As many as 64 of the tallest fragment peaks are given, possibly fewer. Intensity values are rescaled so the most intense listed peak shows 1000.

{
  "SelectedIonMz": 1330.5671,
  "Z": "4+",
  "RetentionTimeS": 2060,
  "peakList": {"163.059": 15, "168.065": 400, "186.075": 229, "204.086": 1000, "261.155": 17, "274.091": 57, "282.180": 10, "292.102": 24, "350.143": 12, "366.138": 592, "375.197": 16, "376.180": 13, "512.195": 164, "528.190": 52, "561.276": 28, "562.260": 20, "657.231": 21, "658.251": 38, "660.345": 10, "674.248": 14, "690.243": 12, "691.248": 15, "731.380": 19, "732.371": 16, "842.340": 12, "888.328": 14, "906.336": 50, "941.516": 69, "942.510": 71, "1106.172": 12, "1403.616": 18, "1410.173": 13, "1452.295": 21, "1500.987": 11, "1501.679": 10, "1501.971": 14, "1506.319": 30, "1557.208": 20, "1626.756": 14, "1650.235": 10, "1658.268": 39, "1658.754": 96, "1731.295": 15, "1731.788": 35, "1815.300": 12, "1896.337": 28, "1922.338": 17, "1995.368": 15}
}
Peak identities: no ion series assigned
Suggested sequence: unidentified
Observed mass: 5318.239 Da

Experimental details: The peptides result from digestion with trypsin. Fragmentation = HCD.